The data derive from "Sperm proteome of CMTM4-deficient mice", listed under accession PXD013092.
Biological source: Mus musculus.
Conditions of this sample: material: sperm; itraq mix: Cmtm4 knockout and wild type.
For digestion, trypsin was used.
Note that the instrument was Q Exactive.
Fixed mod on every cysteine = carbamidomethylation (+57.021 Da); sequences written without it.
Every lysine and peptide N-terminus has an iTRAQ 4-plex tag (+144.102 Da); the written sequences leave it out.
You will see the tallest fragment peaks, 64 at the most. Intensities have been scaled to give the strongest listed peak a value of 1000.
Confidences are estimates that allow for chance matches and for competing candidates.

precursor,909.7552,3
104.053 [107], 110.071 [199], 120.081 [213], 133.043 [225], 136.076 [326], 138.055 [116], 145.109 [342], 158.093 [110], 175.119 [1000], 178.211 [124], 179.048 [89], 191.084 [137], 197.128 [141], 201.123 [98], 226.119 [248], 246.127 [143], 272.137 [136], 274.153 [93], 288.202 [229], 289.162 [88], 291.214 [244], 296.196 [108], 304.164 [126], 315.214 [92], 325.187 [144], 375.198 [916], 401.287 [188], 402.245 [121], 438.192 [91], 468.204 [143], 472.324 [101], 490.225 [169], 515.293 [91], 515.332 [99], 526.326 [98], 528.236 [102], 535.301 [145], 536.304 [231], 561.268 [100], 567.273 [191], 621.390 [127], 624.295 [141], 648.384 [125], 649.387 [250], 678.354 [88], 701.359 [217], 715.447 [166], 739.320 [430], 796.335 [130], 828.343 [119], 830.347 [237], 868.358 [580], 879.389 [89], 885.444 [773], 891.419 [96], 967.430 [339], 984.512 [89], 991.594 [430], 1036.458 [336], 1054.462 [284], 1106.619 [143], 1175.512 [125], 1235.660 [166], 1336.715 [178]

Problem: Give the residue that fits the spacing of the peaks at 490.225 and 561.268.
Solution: Peak-to-peak difference 71.043; matches alanine (A), residue mass 71.037.

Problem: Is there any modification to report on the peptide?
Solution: Yes; deamidation on N20.

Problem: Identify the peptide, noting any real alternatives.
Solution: YCVGDEVSMADVCLVPQVAN[Deamidated]AER
Assignment confidence: firm

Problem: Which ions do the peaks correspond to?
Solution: y(1) = 175.119; y(3) = 375.198; y(8) = 885.444; b(6) = 868.358; b(5) = 739.320; whole tag = 145.109; b(7) = 967.430; b(8)-H2O = 1036.458; Imm-Y = 136.076; b(8) = 1054.462; PQ internal = 226.119; Imm-C(cam) = 133.043; b(3) = 567.273; y(4) = 490.225; VPQ internal = 325.187; b(2) = 468.204; b(4) = 624.295; VP internal = 197.128; y(2) = 304.164; y(1)-NH3 = 158.093; Imm-M = 104.053; y(5) = 561.268; y(9) = 984.512

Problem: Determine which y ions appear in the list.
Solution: y1, y2, y3, y4, y5, y8 and y9.

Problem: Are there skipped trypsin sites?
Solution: The peptide contains none.

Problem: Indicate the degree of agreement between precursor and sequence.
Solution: m/z (calc) = 909.7563; error = -1.2 ppm.